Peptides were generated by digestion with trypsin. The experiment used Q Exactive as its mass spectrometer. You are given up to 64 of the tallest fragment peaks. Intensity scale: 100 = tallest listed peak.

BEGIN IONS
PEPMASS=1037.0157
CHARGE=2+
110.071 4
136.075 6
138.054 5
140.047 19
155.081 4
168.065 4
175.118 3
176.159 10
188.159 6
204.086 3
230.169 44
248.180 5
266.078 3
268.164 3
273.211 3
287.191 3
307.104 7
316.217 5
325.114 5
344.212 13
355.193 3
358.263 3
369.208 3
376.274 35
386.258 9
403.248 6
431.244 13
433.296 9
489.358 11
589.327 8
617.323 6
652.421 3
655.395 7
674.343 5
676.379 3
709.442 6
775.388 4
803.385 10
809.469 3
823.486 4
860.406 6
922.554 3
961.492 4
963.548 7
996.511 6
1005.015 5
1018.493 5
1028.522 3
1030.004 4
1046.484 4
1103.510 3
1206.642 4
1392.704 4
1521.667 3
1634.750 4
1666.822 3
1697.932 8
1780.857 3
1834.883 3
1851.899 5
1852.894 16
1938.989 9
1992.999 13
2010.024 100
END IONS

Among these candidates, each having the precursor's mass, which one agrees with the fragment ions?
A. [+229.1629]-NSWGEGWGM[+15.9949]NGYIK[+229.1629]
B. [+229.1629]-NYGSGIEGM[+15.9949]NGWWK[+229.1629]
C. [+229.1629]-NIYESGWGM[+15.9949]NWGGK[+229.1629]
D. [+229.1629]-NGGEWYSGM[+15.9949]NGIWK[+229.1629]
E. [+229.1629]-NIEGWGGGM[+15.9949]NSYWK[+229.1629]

Answer: A
Ion types: b and y; matched: 13 for A, 2 for B, 3 for C, 2 for D and 2 for E.

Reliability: 99%
Annotation:
376.274 → y1
489.358 → y2
652.421 → y3
709.442 → y4
823.486 → y5
344.212 → b1
431.244 → b2
617.323 → b3
674.343 → b4
803.385 → b5
860.406 → b6
1046.484 → b7
1103.510 → b8
358.263 → y1-H2O
963.548 → y7-CH4SO
1206.642 → y9-CH4SO
1392.704 → y11-CH4SO
316.217 → a1
403.248 → a2
589.327 → a3
775.388 → a5
1018.493 → a7
1005.015 → parent-CH4SO²⁺
136.075 → Y immonium
230.169 → whole tag